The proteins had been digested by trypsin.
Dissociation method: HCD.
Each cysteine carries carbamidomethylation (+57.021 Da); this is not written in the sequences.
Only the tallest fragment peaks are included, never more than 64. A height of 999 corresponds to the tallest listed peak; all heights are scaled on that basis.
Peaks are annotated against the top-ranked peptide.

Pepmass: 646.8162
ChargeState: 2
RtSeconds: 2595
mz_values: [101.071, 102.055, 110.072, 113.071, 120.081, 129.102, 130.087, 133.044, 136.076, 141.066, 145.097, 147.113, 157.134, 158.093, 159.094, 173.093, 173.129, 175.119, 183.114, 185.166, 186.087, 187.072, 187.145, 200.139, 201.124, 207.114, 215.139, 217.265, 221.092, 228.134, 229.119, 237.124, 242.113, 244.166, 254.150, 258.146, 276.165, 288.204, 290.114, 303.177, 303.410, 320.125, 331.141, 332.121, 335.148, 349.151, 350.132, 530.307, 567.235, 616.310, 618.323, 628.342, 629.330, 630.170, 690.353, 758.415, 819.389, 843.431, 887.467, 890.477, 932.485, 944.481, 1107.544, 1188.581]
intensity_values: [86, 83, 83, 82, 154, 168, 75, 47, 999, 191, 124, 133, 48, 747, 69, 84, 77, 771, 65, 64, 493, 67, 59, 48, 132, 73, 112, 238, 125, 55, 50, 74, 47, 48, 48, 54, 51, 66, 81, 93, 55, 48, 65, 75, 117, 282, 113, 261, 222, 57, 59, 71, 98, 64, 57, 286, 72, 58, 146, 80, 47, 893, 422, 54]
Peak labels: 175.119 = y1+ +R | 303.177 = y2+ +Q | 530.307 = y4+ +NL | 758.415 = y6+ +ID | 887.467 = y7+ +E | 944.481 = y8+ +G | 1107.544 = y9+ +Y | 186.087 = b2+ +NA | 349.151 = b3+ +Y | 331.141 = b3-H2O+ | 332.121 = b3-NH3+ | 158.093 = a2+ | 187.072 = internal-GE | 200.139 = internal-NL-CO | 201.124 = internal-ID-CO | 221.092 = internal-YG | 228.134 = internal-NL | 229.119 = internal-ID | 101.071 = immonium Q | 102.055 = immonium E | 136.076 = immonium Y
Candidate peptides:
  NAYGEIDNLQR (0.99)
Chemical formula: C54H85N17O20
Monoisotopic mass: 1291.6157 Da
Precursor mass error: +1.7 ppm
Bonds covered: 7 of 10
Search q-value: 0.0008
Measured neutral mass: 1291.618 Da
Order not fixed by the main ion series: N1-A2, I6-D7, N8-L9